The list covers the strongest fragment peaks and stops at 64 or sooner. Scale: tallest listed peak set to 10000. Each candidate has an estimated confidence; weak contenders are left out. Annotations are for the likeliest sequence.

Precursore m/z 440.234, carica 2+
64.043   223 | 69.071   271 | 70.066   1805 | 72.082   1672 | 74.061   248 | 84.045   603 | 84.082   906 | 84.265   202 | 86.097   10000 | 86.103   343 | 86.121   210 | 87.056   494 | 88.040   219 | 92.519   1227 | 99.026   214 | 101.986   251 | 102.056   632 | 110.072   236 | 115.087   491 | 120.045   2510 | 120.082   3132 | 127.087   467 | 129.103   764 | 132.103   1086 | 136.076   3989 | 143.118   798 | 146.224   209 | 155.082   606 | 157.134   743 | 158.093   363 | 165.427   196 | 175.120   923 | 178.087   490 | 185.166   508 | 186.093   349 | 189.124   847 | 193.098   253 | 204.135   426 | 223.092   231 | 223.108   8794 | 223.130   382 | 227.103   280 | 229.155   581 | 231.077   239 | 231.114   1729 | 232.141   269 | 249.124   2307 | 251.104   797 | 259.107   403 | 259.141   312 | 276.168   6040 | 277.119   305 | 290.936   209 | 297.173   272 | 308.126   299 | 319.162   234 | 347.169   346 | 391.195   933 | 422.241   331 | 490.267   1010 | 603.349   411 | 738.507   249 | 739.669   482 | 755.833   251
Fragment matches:
m/z 175.120: y1 +R
m/z 276.168: y2 +T
m/z 391.195: y3 +D
m/z 490.267: y4 +V
m/z 603.349: y5 +I
m/z 277.119: b2 +EF
m/z 158.093: y1-NH3
m/z 259.141: y2-NH3
m/z 259.107: b2-H2O
m/z 102.056: a1
m/z 249.124: a2
m/z 72.082: imm V
m/z 74.061: imm T
m/z 84.045: imm E-H2O
m/z 86.097: imm L/I
m/z 88.040: imm D
m/z 120.082: imm F
Assignment: EFIVDTR 0.98
Modified residues: none; Elemental formula: C39H62N10O13; Explained intensity: 44%; Cleavages seen: 5 of 6; Precursor neutral mass: 878.453 Da; Order not shown by the fragments: E1-F2

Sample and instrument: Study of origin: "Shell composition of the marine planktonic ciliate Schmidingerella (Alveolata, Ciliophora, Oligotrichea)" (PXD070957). Sample details: organism: Schmidingerella; strain: SPMC 176; material: shells; medium: artificial seawater with f/2 medium, fed Heterocapsa triquetra and Isochrysis galbana; extract: proteinase K then trypsin digest. Proteolysis: trypsin. Fragmentation: HCD; instrument: Q Exactive.